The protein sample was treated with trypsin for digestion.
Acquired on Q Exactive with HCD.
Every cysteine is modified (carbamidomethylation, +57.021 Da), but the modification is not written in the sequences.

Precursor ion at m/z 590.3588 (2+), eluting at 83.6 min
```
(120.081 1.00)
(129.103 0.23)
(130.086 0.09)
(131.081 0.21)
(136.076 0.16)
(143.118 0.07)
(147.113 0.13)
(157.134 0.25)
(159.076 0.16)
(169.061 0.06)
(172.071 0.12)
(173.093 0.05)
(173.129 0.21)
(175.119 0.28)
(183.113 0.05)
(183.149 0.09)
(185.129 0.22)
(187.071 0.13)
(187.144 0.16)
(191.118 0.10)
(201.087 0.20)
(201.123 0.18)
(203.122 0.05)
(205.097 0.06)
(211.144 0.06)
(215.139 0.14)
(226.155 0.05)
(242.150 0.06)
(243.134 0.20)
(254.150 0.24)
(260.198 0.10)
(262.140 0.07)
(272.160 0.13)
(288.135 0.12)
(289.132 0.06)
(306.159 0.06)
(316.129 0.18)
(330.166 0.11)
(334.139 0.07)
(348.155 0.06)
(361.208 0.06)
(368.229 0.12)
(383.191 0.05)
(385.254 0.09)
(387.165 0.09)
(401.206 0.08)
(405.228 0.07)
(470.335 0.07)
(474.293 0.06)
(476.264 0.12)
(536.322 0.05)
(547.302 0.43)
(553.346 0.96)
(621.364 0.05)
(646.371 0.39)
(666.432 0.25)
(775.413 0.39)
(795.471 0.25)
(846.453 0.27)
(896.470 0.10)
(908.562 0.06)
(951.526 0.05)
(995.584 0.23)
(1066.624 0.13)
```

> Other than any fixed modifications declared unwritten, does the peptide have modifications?
No, nothing to report.

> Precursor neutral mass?
Taking the proton mass 1.00728 off the m/z and then multiplying by 2 gives 1178.703 Da.

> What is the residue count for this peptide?
Residues: 11.

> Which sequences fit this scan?
IASLEIPAPIR, 99%

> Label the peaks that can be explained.
157.134 a2 | 175.119 y1 | 185.129 b2 | 254.150 b3-18 | 272.160 b3 | 330.166 internal-SLE | 368.229 y3-17 | 385.254 y3 | 401.206 internal-ASLE | 536.322 y5-17 | 553.346 y5 | 666.432 y6 | 795.471 b8 | 908.562 y8 | 995.584 y9 | 1066.624 y10